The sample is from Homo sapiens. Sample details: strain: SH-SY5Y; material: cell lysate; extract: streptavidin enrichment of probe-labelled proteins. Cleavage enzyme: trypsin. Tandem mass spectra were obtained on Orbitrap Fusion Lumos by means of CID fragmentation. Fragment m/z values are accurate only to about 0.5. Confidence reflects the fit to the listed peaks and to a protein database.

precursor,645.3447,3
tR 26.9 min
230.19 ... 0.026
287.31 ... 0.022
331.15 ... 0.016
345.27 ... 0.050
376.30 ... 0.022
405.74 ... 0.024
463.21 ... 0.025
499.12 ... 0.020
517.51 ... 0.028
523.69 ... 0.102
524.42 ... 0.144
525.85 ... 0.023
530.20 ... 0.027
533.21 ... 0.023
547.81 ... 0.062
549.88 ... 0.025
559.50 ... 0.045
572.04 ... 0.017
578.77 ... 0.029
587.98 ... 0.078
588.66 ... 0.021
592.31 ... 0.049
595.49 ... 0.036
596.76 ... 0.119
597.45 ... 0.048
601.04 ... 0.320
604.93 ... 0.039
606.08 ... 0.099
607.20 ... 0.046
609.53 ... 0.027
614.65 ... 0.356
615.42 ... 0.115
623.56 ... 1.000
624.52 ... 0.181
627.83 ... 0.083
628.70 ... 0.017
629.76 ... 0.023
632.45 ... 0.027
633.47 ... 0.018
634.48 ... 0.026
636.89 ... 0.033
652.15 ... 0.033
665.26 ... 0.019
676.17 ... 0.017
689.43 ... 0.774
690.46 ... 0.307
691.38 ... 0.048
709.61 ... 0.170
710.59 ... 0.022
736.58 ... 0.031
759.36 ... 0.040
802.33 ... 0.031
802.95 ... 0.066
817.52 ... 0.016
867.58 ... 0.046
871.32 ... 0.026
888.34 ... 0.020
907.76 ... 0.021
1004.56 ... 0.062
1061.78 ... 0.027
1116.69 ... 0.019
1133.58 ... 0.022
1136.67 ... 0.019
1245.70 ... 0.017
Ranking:
1. NSESVDQGAK(tmt)PESK(tmt) (confidence 0.99)
Mods: a TMT 6/10/11-plex tag on K10 and a TMT 6/10/11-plex tag on K14
Calculated monoisotopic mass: 1933.0158 Da
Matched intensity: 58%
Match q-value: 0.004
Protein match: Protein FAM114A2 (FAM114A2, Q9NRY5)
Location: 29-42
Taxon: Homo sapiens
Measured neutral mass: 1933.012 Da
Peak labels:
230.19 ... 0.026 <unknown>
287.31 ... 0.022 <unknown>
331.15 ... 0.016 <b3>
345.27 ... 0.050 <y4²⁺>
376.30 ... 0.022 <y1>
405.74 ... 0.024 <unknown>
463.21 ... 0.025 <y2>
499.12 ... 0.020 <unknown>
517.51 ... 0.028 <unknown>
523.69 ... 0.102 <y5²⁺>
524.42 ... 0.144 <unknown>
525.85 ... 0.023 <unknown>
530.20 ... 0.027 <unknown>
533.21 ... 0.023 <unknown>
547.81 ... 0.062 <unknown>
549.88 ... 0.025 <unknown>
559.50 ... 0.045 <y6²⁺>
572.04 ... 0.017 <unknown>
578.77 ... 0.029 <unknown>
587.98 ... 0.078 <y7²⁺>
588.66 ... 0.021 <unknown>
592.31 ... 0.049 <y3>
595.49 ... 0.036 <unknown>
596.76 ... 0.119 <unknown>
597.45 ... 0.048 <unknown>
601.04 ... 0.320 <unknown>
604.93 ... 0.039 <unknown>
606.08 ... 0.099 <unknown>
607.20 ... 0.046 <unknown>
609.53 ... 0.027 <unknown>
614.65 ... 0.356 <b10-H2O²⁺>
615.42 ... 0.115 <unknown>
623.56 ... 1.000 <b10²⁺>
624.52 ... 0.181 <unknown>
627.83 ... 0.083 <unknown>
628.70 ... 0.017 <unknown>
629.76 ... 0.023 <unknown>
632.45 ... 0.027 <b6>
633.47 ... 0.018 <unknown>
634.48 ... 0.026 <unknown>
636.89 ... 0.033 <unknown>
652.15 ... 0.033 <y8²⁺>
665.26 ... 0.019 <unknown>
676.17 ... 0.017 <unknown>
689.43 ... 0.774 <y4>
690.46 ... 0.307 <y4+i>
691.38 ... 0.048 <unknown>
709.61 ... 0.170 <y9²⁺>
710.59 ... 0.022 <unknown>
736.58 ... 0.031 <b12²⁺>
759.36 ... 0.040 <unknown>
802.33 ... 0.031 <unknown>
802.95 ... 0.066 <unknown>
817.52 ... 0.016 <unknown>
867.58 ... 0.046 <unknown>
871.32 ... 0.026 <unknown>
888.34 ... 0.020 <b9>
907.76 ... 0.021 <unknown>
1004.56 ... 0.062 <unknown>
1061.78 ... 0.027 <unknown>
1116.69 ... 0.019 <unknown>
1133.58 ... 0.022 <unknown>
1136.67 ... 0.019 <unknown>
1245.70 ... 0.017 <b10>